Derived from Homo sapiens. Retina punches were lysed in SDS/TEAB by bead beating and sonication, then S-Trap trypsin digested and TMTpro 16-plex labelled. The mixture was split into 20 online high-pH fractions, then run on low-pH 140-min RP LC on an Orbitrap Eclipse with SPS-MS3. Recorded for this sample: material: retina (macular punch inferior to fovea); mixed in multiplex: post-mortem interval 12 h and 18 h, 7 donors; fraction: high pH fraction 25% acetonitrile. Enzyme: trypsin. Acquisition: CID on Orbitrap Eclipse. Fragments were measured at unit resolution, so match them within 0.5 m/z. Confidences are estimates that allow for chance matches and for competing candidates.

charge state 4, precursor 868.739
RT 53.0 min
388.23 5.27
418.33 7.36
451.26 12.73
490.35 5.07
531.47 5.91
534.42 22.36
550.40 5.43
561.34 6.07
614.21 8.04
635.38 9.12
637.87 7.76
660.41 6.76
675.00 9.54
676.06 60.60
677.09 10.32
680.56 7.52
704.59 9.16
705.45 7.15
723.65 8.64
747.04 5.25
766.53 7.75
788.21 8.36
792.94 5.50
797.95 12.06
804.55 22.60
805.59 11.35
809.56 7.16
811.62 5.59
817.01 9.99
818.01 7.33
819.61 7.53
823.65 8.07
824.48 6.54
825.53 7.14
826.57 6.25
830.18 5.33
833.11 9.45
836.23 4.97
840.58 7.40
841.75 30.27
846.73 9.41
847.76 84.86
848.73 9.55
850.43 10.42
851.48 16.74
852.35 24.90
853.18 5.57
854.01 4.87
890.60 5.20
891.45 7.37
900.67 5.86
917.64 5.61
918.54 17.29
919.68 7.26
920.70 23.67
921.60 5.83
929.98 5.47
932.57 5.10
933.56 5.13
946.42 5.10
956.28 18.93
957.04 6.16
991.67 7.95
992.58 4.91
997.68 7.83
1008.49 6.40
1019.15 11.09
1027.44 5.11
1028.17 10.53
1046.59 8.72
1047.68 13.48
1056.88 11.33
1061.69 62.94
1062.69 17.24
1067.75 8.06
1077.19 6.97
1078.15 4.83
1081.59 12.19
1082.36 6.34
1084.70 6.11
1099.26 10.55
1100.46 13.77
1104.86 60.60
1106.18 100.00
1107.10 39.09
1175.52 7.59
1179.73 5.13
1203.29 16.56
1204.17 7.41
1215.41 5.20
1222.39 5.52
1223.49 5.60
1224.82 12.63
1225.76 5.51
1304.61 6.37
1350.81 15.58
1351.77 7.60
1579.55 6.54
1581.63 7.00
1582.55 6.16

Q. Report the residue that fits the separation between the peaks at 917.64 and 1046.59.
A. It works out to 128.95, which fits glutamate (E) (residue mass 129.04).

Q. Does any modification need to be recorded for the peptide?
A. Yes; a TMTpro tag on the N-terminus, a TMTpro tag on K13, a TMTpro tag on K19 and a TMTpro tag on K20.

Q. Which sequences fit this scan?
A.
1) (+304.21)-ILEQEEEEEQAGK(+304.21)PGEPSK(+304.21)K(+304.21) (99%)

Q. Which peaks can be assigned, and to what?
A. 418.33: b1, 451.26: y1, 531.47: b2, 534.42: y4++, 660.41: b3, 676.06: y7++, 723.65: y12+++, 817.01: b11++, 917.64: b5, 920.70: y9++, 956.28: y10++, 1019.15: y19+++, 1046.59: b6, 1061.69: b13++, 1067.75: y4, 1084.70: y12++, 1175.52: b7, 1179.73: y5-NH3, 1203.29: b16++, 1304.61: b8, 1350.81: y7, 1351.77: y7 isotope

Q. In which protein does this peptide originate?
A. Serrate RNA effector molecule homolog (SRRT, Q9BXP5), residues 267 to 286.